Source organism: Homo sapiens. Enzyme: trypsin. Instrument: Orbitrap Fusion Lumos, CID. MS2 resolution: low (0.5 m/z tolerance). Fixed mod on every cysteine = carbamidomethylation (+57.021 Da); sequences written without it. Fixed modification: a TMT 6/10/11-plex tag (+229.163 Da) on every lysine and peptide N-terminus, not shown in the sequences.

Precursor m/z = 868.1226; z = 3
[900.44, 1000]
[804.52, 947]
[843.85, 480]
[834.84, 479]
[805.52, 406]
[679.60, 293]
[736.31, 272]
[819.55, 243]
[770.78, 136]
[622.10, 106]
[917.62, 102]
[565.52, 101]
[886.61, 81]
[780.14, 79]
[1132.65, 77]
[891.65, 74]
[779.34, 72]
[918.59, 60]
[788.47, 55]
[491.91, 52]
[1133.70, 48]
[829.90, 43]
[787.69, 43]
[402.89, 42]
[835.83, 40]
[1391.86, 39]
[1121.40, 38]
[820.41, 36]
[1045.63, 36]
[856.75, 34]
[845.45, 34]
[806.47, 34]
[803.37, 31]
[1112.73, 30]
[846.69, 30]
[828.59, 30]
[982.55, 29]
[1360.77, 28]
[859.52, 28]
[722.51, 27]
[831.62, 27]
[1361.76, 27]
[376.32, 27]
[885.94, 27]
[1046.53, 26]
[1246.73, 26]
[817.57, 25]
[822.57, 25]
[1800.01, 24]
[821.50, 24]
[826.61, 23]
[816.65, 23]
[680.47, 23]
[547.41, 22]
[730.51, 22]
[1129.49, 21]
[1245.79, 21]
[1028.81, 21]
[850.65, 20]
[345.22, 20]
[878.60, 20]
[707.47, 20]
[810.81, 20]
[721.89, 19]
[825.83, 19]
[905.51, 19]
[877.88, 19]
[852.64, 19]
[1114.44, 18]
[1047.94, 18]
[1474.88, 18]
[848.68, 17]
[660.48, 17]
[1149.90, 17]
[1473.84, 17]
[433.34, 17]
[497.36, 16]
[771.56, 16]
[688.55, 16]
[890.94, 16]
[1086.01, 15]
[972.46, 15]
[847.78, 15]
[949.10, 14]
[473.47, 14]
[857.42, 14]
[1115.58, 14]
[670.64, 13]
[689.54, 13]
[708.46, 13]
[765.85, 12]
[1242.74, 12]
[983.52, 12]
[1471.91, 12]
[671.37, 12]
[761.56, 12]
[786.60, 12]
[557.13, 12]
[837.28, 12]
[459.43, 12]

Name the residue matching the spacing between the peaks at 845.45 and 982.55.
Observed difference: 137.10. Matching residue: histidine (H). Residue mass: 137.06.

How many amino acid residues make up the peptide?
19 amino acid residues.

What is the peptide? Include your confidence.
- VMAEANHFIDLSQIPCNGK	near certain

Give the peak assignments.
ion	m/z
y1	376.32
y5++	402.89
b7++	491.91
y3	547.41
b8++	565.52
b9++	622.10
b10++	679.60
b11++	736.31
b12-H2O++	770.78
y5	804.52
y5 isotope	805.52
b13-H2O++	834.84
b13++	843.85
b6	845.45
b14++	900.44
y6	917.62
y6 isotope	918.59
b7	982.55
b7 isotope	983.52
y7	1045.63
y7 isotope	1046.53
b8	1129.49
y8	1132.65
y8 isotope	1133.70
y9	1245.79
y10	1360.77
y10 isotope	1361.76

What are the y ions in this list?
y1, y3, y5, y6, y7, y8, y9 and y10.

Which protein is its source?
UDP-N-acetylglucosamine--peptide N-acetylglucosaminyltransferase 110 kDa subunit (OGT, O15294), residues 605 to 623.

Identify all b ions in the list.
b6, b7, b8, b9, b10, b11, b13 and b14.

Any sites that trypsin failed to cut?
No missed cleavages.